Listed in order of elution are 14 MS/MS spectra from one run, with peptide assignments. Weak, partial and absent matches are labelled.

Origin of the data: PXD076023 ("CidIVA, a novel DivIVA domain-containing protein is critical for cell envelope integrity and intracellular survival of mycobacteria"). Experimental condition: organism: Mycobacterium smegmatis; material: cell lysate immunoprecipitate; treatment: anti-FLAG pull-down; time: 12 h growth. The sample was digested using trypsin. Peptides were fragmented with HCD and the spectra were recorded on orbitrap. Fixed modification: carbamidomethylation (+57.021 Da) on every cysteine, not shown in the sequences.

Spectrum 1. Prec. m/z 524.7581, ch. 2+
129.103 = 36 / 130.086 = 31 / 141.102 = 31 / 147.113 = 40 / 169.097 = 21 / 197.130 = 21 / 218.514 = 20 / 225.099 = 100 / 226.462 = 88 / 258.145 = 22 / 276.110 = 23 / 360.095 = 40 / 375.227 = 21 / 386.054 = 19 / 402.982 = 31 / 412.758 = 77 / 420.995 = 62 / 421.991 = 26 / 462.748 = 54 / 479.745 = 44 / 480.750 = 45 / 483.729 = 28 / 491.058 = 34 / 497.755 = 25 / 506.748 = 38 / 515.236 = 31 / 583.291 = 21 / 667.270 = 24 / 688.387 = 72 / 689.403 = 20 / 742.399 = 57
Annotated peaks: no ion series assigned
Best candidate: none found

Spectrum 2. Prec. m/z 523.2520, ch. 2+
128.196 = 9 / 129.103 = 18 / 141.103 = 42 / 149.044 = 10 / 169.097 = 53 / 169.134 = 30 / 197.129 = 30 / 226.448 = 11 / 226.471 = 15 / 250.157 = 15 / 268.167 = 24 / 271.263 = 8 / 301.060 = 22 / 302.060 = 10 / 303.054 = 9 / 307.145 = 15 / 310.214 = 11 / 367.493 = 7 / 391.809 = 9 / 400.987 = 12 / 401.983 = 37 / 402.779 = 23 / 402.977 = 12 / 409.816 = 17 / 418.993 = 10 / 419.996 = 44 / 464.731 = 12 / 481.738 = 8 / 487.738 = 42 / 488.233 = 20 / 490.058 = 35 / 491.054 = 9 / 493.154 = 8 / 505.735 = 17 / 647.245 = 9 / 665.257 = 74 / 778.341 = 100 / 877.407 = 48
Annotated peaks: no ion series assigned
Best candidate: unidentified

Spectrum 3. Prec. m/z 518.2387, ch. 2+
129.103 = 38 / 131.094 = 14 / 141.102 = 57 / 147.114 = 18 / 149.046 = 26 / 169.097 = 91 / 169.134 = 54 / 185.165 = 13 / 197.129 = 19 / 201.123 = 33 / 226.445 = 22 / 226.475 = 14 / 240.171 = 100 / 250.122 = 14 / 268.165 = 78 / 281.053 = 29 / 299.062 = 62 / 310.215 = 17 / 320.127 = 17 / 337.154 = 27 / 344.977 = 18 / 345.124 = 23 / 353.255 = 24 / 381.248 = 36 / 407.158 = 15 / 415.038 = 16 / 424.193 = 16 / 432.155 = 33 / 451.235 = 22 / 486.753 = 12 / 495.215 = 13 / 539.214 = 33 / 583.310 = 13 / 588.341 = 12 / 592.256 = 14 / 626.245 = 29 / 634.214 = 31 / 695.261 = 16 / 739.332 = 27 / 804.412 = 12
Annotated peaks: no ion series assigned
Best candidate: no reliable match

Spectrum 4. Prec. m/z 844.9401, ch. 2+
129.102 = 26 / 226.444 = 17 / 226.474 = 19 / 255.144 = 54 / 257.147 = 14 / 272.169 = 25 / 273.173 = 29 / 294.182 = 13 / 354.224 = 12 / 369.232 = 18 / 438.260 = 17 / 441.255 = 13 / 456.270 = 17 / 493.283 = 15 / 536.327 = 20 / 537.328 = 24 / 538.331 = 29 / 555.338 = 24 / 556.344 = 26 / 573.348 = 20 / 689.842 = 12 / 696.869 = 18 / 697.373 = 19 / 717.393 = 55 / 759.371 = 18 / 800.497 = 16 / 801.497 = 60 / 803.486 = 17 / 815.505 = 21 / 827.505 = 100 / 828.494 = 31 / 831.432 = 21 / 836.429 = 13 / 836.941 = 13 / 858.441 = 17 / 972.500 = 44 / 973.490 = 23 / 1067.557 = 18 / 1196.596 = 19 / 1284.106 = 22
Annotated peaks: 294.182 [y2+], 717.393 [y6+], 831.432 [y7+], 1067.557 [y9+], 1196.596 [y10+], 696.869 [y12++], 493.283 [b5+], 759.371 [b7+], 858.441 [b8+], 972.500 [b9+], 129.102 [y1-H2O+], 689.842 [b13-NH3++], 836.429 [prec-NH3++], 697.373 [y12++ M+1]
Best candidate: (-17.03)-QGKPVEHVNPPQTFK 99%
Theoretical neutral mass: 1687.8682 Da
Mass error: -1.5 ppm
Residues the ladder does not order: Q1-K3, P4-V5, P10-T13, F14-K15

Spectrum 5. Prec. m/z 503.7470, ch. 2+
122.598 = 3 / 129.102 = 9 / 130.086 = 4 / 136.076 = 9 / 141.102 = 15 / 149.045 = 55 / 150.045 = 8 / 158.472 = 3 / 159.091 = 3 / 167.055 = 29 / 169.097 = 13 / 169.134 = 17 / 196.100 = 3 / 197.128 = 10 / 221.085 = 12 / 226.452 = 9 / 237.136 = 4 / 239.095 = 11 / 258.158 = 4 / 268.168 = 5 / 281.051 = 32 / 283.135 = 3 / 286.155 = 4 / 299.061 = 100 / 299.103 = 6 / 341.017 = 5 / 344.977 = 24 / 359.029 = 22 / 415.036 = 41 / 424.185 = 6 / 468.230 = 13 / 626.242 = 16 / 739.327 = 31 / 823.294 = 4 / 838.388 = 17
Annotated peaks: no ion series assigned
Best candidate: unidentified

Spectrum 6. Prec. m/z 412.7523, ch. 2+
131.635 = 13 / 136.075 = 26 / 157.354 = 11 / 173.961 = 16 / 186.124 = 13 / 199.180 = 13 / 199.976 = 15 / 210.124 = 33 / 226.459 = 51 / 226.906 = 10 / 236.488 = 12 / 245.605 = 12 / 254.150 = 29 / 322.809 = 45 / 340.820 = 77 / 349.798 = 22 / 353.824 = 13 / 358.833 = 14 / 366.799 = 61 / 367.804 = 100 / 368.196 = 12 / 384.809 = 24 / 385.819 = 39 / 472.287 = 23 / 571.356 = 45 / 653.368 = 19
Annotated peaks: no ion series assigned
Best candidate: unassigned

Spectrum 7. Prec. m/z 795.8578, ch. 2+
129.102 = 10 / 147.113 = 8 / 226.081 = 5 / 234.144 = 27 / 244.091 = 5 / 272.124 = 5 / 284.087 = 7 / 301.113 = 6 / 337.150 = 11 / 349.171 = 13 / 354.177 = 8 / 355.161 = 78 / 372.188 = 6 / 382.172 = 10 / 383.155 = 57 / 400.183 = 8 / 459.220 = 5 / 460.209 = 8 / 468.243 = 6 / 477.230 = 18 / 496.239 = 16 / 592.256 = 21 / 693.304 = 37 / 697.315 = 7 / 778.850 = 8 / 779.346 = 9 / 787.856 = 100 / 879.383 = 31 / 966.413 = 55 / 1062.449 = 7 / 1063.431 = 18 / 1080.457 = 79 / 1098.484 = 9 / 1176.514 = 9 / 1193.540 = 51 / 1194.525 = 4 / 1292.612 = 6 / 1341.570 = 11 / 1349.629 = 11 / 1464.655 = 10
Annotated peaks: no ion series assigned
Best candidate: unassigned

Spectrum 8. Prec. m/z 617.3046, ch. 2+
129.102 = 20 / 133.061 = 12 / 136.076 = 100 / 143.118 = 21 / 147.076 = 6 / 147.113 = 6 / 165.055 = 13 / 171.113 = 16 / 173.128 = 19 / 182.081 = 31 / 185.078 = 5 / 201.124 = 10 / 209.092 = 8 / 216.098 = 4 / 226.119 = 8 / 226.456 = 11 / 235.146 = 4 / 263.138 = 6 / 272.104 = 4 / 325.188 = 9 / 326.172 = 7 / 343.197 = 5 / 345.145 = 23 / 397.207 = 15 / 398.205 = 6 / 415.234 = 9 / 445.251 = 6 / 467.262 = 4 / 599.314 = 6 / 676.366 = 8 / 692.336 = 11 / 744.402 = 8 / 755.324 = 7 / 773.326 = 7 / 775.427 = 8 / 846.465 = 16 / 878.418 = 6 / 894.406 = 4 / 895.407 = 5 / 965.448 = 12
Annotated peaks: no ion series assigned
Best candidate: none found

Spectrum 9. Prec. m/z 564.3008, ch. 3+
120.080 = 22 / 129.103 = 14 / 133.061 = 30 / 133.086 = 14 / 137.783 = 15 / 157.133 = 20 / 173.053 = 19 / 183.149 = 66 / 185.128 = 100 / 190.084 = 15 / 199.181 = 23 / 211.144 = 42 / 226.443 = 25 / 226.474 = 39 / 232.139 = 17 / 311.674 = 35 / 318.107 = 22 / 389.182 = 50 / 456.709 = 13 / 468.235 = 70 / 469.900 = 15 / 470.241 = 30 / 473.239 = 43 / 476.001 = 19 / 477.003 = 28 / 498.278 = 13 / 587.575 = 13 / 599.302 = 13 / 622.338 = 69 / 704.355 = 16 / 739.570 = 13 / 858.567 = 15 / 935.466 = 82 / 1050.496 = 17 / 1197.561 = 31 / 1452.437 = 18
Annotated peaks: 232.139 [y2+], 622.338 [y6+], 311.674 [y6++], 935.466 [y9+], 468.235 [y9++], 1050.496 [y10+], 1197.561 [y11+], 704.355 [y13++], 185.128 [b2+], 157.133 [a2+], 183.149 [int. PL-CO], 211.144 [int. PL], 473.239 [int. PLFD], 120.080 [Imm-F]
Best candidate: IAVPLFDPSEPGHVGR 90%
Theoretical neutral mass: 1689.8839 Da
Mass error: -1.9 ppm
Residues the ladder does not order: I1-A2, P4-L5, P8-E10, P11-V14, G15-R16

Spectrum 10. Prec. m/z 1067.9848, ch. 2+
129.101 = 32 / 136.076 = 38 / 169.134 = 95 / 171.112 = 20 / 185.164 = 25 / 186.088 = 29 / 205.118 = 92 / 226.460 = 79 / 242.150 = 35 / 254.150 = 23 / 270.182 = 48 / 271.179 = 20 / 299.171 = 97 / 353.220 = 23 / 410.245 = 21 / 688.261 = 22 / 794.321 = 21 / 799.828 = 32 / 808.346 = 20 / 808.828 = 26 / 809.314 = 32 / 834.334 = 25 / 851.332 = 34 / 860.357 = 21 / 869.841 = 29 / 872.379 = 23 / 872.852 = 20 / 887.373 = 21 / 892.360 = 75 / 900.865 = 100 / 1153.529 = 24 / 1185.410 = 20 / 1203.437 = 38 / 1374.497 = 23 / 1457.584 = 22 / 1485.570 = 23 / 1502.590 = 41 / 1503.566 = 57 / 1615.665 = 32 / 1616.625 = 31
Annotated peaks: no ion series assigned
Best candidate: unidentified

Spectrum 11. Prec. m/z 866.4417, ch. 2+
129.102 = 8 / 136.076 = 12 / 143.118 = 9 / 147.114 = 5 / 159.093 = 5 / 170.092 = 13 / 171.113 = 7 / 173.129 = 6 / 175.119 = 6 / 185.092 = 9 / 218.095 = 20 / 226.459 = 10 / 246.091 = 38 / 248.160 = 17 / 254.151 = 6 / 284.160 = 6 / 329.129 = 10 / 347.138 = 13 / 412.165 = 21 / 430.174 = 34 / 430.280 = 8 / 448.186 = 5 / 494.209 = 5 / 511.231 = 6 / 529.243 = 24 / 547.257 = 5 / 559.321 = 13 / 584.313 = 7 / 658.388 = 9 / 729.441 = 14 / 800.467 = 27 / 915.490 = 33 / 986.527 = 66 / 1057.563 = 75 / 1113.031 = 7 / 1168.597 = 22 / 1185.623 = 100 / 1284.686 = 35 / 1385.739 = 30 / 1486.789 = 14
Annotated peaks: 175.119 [y1+], 430.280 [y4+], 559.321 [y5+], 658.388 [y6+], 800.467 [y8+], 915.490 [y9+], 986.527 [y10+], 1057.563 [y11+], 1185.623 [y12+], 1284.686 [y13+], 1385.739 [y14+], 1486.789 [y15+], 246.091 [b2+], 347.138 [b3+], 448.186 [b4+], 547.257 [b5+], 1168.597 [y12-NH3+], 584.313 [y12-H2O++], 329.129 [b3-H2O+], 430.174 [b4-H2O+], 529.243 [b5-H2O+], 218.095 [a2+], 143.118 [int. AV-CO], 171.113 [int. AV]
Best candidate: NMTTVQAADAAVEAAIR 99%
Theoretical neutral mass: 1730.8621 Da
Mass error: +3.9 ppm
Residues the ladder does not order: N1-M2, A14-I16

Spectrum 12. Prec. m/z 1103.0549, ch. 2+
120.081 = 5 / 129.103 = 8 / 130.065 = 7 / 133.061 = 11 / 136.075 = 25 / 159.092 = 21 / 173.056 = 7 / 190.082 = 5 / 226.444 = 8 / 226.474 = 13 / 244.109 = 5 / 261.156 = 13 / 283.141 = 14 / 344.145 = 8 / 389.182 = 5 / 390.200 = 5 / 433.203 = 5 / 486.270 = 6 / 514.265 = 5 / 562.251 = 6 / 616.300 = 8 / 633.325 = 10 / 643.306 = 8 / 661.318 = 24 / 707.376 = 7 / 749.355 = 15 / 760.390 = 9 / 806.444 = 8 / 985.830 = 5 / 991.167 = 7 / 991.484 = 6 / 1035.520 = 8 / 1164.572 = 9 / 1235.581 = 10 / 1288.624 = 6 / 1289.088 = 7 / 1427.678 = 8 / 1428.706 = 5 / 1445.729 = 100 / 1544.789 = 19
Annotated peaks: 1035.520 [y10+], 1164.572 [y11+], 1235.581 [y12+], 1445.729 [y14+], 1544.789 [y15+], 433.203 [b4+], 562.251 [b5+], 661.318 [b6+], 760.390 [b7+], 129.103 [y1-H2O+], 1428.706 [y14-NH3+], 643.306 [b6-H2O+], 633.325 [a6+], 344.145 [int. DEV], 120.081 [Imm-F], 159.092 [Imm-W]
Best candidate: GFLDEVVPLAEGSWSEATGLK 90%
Theoretical neutral mass: 2204.1001 Da
Mass error: -2.2 ppm
Residues the ladder does not order: G1-D4, P8-L9, G12-K21

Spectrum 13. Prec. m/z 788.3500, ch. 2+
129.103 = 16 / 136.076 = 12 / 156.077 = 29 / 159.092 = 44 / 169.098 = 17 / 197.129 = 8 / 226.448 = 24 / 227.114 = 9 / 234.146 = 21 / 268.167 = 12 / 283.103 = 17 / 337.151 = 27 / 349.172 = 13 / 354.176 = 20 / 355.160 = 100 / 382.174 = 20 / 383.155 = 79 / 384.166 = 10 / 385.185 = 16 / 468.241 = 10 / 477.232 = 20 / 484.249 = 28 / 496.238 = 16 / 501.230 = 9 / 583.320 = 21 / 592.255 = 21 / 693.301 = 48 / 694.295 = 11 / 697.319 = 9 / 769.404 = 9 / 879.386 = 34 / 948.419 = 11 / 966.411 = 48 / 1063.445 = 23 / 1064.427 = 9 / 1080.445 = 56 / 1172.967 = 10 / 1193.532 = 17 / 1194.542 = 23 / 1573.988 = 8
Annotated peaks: no ion series assigned
Best candidate: no reliable match

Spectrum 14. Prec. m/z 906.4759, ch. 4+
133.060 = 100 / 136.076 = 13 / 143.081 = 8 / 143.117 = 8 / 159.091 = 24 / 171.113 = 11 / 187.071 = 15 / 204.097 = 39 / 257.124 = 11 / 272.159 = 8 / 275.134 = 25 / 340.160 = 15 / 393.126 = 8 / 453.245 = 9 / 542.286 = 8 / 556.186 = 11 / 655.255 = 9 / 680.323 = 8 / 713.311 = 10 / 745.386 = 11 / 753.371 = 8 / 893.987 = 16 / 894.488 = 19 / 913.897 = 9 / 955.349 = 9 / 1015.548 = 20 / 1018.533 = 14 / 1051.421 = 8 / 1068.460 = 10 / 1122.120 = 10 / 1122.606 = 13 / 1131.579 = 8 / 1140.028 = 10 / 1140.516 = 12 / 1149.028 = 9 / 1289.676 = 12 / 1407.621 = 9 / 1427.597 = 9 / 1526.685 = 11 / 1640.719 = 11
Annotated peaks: 1018.533 [y10+], 1289.676 [y13+], 893.987 [y18++], 1015.548 [y21++], 1122.120 [y24++], 171.113 [b2+], 272.159 [b3+], 143.117 [a2+], 136.076 [Imm-Y], 894.488 [y18++ M+1]
Best candidate: GITPDDGPVVVTGATGGVGSVGVDLLSALGYHVVASTGK 60%